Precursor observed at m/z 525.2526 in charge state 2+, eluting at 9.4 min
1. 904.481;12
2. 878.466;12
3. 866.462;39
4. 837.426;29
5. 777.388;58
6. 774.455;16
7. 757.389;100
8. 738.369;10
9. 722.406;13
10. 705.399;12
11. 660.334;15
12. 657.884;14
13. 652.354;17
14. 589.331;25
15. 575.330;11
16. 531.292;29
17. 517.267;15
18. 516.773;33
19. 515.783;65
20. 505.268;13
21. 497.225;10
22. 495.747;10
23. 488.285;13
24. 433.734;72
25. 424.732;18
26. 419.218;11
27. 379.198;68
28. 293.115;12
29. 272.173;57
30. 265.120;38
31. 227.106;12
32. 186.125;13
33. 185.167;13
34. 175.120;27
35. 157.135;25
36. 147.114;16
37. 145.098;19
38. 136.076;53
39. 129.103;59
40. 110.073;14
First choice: YEPEVQER [0.95]
Modifications: none | Monoisotopic mass: 1048.4825 Da | Precursor error: +7.7 ppm | Bond coverage: 4 of 7 | Source protein: DNA-binding domain protein (DEACI_0464, A0A8S0VWX9) | Location: 135-142 | Organism: Acididesulfobacillus acetoxydans | Order not fixed by the main ion series: Y1-E2, V5-E7
Peak assignments:
| m/z | ion |
|---|---|
| 175.120 | y1 |
| 531.292 | y4 |
| 660.334 | y5 |
| 757.389 | y6 |
| 379.198 | y6^2 |
| 293.115 | b2 |
| 265.120 | a2 |
| 136.076 | immonium Y |

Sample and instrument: Sample: Acididesulfobacillus acetoxydans. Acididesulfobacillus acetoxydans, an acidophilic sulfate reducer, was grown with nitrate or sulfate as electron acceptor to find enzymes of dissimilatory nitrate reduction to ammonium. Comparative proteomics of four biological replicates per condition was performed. Recorded for this sample: strain: DSM 29876; material: cells; medium: anoxic basal medium with glycerol and yeast extract; time: mid-exponential phase; treatment: sulfate as electron acceptor (20 mM sulfate). Digestion protease: trypsin. These are HCD spectra acquired on Orbitrap Exploris 480.